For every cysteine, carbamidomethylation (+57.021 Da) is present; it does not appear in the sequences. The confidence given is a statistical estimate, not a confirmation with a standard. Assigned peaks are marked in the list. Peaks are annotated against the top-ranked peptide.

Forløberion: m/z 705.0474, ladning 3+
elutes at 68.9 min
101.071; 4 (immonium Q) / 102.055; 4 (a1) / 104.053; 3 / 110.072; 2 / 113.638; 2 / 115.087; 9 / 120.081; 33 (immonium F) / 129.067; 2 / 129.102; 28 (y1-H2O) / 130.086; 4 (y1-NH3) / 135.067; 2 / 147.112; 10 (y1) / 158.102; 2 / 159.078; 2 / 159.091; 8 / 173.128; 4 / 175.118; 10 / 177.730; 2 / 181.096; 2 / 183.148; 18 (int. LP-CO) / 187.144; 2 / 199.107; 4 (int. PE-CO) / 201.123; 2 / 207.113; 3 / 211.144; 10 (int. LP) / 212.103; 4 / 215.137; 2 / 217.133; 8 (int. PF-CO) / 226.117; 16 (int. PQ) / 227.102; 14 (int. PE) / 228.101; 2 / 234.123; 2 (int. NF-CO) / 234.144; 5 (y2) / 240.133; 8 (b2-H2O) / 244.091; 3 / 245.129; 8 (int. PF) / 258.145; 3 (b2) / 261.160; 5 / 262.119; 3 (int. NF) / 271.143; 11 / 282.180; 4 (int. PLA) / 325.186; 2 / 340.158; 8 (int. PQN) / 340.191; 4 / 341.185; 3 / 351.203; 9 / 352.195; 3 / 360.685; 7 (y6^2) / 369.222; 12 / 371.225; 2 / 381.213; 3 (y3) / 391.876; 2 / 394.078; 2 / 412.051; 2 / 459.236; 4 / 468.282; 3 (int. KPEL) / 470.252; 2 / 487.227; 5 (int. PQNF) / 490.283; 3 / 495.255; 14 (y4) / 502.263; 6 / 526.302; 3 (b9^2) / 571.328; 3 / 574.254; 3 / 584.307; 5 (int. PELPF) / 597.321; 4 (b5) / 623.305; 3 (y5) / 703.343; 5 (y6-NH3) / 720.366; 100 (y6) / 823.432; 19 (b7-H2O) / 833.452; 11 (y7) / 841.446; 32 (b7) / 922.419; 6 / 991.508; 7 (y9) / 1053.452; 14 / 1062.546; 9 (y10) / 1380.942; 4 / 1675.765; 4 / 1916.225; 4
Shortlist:
1. EKPELPFPLASAIPQNFSK (confidence 99%)
Molecular formula: C99H153N23O28
Calculated monoisotopic mass: 2112.1255 Da
Mass error: -2.4 ppm
Intensity explained: 70%
Bonds covered: 12 of 18
Protein match: Uncharacterized protein (HMPREF9195_01175, A0AA87NQY7)
Location: 101-119
Measured neutral mass: 2112.120 Da
Residues the ladder does not order: E1-K2, P3-L5, P6-F7, P8-L9, S11-A12

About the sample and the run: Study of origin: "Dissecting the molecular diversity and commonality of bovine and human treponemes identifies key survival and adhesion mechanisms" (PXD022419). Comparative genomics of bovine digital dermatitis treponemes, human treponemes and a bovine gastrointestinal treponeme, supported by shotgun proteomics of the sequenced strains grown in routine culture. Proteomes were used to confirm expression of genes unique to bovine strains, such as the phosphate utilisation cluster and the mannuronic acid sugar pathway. The sample: material: cell pellet. Digestion was done with trypsin. MS/MS acquired on Q Exactive.